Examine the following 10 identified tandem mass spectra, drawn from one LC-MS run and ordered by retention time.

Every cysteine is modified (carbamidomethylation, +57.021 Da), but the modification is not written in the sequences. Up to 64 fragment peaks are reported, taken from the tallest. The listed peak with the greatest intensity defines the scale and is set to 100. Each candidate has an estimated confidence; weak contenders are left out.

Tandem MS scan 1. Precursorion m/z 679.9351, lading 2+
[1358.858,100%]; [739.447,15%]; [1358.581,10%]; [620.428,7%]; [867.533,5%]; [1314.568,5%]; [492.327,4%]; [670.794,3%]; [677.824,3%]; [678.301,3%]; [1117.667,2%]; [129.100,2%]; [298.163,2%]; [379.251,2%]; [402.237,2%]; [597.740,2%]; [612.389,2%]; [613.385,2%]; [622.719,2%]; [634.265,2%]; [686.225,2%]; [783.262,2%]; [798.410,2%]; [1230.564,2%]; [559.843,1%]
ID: KLHLKPVPGITR [90%]
Molecular formula: C63H111N19O14
Explained intensity: 75%
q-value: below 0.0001
Assigned peaks:
- 379.251: b3
- 492.327: b4
- 620.428: b5
- 739.447: y7
- 867.533: y8
- 1117.667: y10
- 1358.858: parent

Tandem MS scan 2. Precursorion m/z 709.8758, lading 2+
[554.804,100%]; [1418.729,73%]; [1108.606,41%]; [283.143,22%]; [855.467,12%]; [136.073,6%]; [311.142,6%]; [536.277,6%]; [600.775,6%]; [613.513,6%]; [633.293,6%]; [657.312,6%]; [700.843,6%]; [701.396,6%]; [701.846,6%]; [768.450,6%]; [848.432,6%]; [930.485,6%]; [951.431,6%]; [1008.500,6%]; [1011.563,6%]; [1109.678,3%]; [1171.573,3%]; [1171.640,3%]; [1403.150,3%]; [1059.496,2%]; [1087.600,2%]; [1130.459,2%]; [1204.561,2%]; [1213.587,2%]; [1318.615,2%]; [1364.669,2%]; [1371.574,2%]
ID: YFPGVSHQAALTK [90%]
Molecular formula: C66H99N17O18
Explained intensity: 56%
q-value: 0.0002
Assigned peaks:
- 136.073: imm(Y)
- 283.143: a2
- 311.142: b2
- 554.804: y11++
- 633.293: b6-H2O
- 768.450: y7
- 855.467: y8
- 1011.563: y10
- 1108.606: y11
- 1171.573: b11

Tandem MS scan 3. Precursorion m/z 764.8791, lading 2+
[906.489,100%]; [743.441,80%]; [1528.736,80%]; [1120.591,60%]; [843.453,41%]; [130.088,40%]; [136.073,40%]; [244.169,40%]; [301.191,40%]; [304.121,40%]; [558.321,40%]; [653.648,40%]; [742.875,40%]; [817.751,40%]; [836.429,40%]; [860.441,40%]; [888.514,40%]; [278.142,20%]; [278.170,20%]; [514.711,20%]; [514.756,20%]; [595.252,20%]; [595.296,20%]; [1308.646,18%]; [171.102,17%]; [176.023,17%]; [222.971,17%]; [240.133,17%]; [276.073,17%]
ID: GTYSDVYSPTITPK [90%]
Molecular formula: C69H105N15O24
Explained intensity: 34%
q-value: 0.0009
Assigned peaks:
- 130.088: y1-NH3
- 136.073: imm(Y)
- 244.169: y2
- 743.441: y7
- 906.489: y8
- 1120.591: y10

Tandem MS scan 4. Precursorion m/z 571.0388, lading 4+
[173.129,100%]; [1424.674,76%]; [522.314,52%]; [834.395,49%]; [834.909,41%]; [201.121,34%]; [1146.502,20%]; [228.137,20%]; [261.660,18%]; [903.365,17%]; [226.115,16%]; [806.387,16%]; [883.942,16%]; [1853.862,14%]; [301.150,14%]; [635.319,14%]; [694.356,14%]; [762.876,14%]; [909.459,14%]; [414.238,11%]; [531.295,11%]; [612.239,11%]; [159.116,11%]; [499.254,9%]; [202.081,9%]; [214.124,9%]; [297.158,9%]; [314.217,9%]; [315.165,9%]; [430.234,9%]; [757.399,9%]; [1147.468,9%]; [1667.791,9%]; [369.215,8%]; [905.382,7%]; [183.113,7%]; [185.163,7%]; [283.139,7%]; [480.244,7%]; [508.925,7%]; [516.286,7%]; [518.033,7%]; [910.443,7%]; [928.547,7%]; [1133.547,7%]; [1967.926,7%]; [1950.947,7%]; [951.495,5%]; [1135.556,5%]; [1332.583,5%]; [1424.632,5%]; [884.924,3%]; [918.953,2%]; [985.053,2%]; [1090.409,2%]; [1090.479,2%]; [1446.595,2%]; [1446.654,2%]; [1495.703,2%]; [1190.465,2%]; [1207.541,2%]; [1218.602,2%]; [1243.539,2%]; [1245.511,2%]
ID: SILNSVGSVGAYSHSQGDPHIR [90%]
Molecular formula: C97H153N31O33
Explained intensity: 55%
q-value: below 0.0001
Assigned peaks:
- 173.129: a2
- 183.113: b2-H2O
- 201.121: b2
- 202.081: internal NS
- 261.660: y4++
- 283.139: internal NSV-H2O
- 301.150: internal NSV
- 315.165: internal LNS
- 522.314: y4
- 694.356: y6
- 834.395: y16++
- 883.942: y17++
- 909.459: y8
- 918.953: y18-NH3++
- 1133.547: y10
- 1218.602: b13-NH3
- 1424.674: y13
- 1667.791: y16
- 1853.862: y18
- 1967.926: y19

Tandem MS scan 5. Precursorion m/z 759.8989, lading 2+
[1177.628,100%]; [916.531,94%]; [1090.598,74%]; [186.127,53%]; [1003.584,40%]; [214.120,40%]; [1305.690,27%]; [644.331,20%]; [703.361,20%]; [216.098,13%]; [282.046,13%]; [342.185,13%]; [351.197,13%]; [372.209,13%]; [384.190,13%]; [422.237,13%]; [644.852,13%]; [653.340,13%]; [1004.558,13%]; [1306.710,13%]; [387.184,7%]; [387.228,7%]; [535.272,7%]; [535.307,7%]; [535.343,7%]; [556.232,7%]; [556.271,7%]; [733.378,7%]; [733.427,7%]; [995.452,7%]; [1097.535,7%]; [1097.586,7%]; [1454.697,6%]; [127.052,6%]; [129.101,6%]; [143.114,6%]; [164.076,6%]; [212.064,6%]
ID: NVQSSSPVQGLAFGK [90%]
Molecular formula: C66H107N19O22
Explained intensity: 56%
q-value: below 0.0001
Assigned peaks:
- 129.101: y1-H2O
- 186.127: a2
- 214.120: b2
- 216.098: internal QS
- 916.531: y9
- 1090.598: y11
- 1177.628: y12
- 1305.690: y13

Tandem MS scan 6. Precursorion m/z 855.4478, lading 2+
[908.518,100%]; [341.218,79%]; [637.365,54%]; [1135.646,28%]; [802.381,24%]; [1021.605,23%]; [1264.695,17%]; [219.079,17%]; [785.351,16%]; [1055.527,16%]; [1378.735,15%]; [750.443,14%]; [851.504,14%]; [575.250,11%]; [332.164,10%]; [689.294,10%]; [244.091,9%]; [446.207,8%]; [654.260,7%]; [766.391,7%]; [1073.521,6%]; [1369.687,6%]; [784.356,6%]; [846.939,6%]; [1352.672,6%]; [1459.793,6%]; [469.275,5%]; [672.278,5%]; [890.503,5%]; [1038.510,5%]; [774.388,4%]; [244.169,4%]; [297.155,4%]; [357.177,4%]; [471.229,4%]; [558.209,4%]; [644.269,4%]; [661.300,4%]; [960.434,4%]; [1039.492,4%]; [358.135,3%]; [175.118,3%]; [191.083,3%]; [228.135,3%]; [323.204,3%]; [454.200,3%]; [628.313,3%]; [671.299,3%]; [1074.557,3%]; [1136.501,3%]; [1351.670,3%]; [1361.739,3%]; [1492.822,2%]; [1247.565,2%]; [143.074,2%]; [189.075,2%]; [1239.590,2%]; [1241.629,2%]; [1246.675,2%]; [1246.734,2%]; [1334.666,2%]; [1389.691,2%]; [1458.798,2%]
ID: SMINENIGTLPAQPPK [99%]
Molecular formula: C74H124N20O24S
Explained intensity: 87%
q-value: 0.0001
Assigned peaks:
- 191.083: a2
- 219.079: b2
- 228.135: internal IN
- 244.091: internal NE
- 244.169: y2
- 297.155: internal PAQ
- 332.164: b3
- 341.218: y3
- 357.177: internal INE
- 358.135: internal NEN
- 446.207: b4
- 469.275: y4
- 575.250: b5
- 637.365: y6
- 661.300: a6
- 672.278: b6-NH3
- 689.294: b6
- 750.443: y7
- 784.356: b7-H2O
- 785.351: b7-NH3
- 802.381: b7
- 846.939: parent-NH3++
- 851.504: y8
- 890.503: y9-H2O
- 908.518: y9
- 960.434: b9
- 1021.605: y10
- 1055.527: b10-H2O
- 1073.521: b10
- 1135.646: y11
- 1241.629: b12
- 1246.675: y12-H2O
- 1264.695: y12
- 1351.670: b13-H2O
- 1352.672: b13-NH3
- 1369.687: b13
- 1378.735: y13

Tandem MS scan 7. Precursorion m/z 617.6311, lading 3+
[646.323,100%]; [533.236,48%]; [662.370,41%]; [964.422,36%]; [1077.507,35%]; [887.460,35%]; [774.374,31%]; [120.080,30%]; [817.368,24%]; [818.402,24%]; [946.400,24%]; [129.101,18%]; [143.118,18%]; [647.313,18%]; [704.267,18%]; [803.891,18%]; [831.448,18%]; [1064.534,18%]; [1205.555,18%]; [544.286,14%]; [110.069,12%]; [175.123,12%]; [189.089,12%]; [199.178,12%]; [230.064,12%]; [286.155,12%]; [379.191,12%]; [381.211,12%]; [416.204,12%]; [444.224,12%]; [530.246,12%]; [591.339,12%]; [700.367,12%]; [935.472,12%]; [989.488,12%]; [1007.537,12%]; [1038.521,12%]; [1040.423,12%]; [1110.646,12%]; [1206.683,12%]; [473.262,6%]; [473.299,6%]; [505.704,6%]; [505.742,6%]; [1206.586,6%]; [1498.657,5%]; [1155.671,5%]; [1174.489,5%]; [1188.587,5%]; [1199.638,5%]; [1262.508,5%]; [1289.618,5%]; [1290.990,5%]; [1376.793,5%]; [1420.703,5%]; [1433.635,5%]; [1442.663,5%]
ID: SEDEKDLFLQIDNER [90%]
Molecular formula: C78H123N21O31
Explained intensity: 49%
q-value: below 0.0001
Assigned peaks:
- 120.080: imm(F)
- 189.089: a2
- 286.155: y2-H2O
- 444.224: y7++
- 530.246: b9-H2O++
- 533.236: y4
- 646.323: y5
- 704.267: b6
- 774.374: y6
- 817.368: b7
- 887.460: y7
- 946.400: b8-H2O
- 964.422: b8
- 1077.507: b9
- 1205.555: b10

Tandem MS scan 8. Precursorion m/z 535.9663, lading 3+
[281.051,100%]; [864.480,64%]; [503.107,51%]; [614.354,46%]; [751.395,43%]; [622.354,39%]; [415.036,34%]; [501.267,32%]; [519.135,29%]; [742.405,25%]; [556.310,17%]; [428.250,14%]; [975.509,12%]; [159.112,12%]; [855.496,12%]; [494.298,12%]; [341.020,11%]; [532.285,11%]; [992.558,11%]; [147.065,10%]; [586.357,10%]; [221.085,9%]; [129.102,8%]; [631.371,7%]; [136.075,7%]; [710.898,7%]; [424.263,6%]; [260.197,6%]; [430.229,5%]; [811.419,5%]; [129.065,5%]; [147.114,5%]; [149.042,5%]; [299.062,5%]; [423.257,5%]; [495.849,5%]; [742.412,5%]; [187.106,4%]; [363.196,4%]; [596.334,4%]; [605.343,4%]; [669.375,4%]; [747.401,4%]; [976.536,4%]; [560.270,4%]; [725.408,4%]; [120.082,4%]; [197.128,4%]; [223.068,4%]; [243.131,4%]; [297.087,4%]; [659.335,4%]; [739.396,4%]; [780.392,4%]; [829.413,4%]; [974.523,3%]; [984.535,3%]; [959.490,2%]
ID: SVKDAIQLEQAYLK [99%]
Molecular formula: C72H120N18O23
Explained intensity: 48%
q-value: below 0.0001
Assigned peaks:
- 129.102: y1-H2O
- 136.075: imm(Y)
- 147.114: y1
- 159.112: a2
- 187.106: b2
- 260.197: y2
- 363.196: b7-NH3++
- 423.257: y3
- 428.250: b8++
- 430.229: b4
- 494.298: y4
- 501.267: b5
- 586.357: a6
- 596.334: b6-H2O
- 614.354: b6
- 622.354: y5
- 742.412: b7
- 751.395: y6
- 855.496: b8
- 864.480: y7
- 974.523: y8-H2O
- 975.509: y8-NH3
- 984.535: b9
- 992.558: y8

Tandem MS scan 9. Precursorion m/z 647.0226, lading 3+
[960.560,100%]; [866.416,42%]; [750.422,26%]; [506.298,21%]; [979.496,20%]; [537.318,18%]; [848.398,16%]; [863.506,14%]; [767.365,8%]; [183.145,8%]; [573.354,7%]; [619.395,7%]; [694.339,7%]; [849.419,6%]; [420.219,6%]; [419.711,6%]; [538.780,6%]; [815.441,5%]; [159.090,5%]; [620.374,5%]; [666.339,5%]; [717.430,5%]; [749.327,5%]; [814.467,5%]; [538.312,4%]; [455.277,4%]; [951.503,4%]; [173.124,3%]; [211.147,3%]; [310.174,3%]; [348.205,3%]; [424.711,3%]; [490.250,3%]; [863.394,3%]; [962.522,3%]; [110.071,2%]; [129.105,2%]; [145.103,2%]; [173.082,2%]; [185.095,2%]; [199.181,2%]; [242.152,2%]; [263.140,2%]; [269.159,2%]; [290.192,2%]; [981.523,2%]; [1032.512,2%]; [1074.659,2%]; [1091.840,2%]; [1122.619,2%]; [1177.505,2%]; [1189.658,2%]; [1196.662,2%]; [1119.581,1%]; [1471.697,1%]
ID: TAPHLCSVLPIMIPVYK [90%]
Molecular formula: C90H147N21O22S2
Explained intensity: 70%
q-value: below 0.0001
Assigned peaks:
- 110.071: imm(H)
- 242.152: a3
- 263.140: internal VY
- 310.174: y2
- 424.711: b8-H2O++
- 490.250: b9++
- 506.298: y4
- 537.318: y9++
- 538.780: b10++
- 749.327: b7-H2O
- 750.422: y6
- 767.365: b7
- 815.441: b15++
- 848.398: b8-H2O
- 863.506: y7
- 866.416: b8
- 951.503: a9
- 960.560: y8
- 979.496: b9
- 1189.658: b11

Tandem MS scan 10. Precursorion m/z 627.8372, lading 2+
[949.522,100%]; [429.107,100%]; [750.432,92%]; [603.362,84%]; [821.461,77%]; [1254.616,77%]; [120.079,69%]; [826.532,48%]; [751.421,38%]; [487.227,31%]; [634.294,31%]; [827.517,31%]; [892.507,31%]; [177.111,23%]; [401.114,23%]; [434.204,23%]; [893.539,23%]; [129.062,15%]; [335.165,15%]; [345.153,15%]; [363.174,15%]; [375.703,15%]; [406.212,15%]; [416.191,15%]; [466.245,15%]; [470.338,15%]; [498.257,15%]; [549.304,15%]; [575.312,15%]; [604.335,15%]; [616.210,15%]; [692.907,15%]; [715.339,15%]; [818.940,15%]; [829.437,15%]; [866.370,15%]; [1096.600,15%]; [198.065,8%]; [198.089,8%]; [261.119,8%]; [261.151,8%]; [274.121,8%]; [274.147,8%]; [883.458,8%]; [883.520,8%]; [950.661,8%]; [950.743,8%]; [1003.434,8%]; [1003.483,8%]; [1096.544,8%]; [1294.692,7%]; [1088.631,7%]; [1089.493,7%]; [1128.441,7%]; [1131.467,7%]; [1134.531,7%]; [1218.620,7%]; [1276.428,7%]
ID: SAFGAAFPLFAR [99%]
Molecular formula: C61H87N15O14
Explained intensity: 43%
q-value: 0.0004
Assigned peaks:
- 120.079: imm(F)
- 345.153: b4-H2O
- 416.191: b5-H2O
- 434.204: b5
- 487.227: b6-H2O
- 603.362: y5
- 634.294: b7-H2O
- 750.432: y6
- 821.461: y7
- 892.507: y8
- 949.522: y9
- 1096.600: y10

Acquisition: Sample conditions: organism: Schwanniomyces etchellsii; strain: CECT 11406; material: yeast cells. Digestion was done with trypsin. The mass spectrometer was TripleTOF 6600+.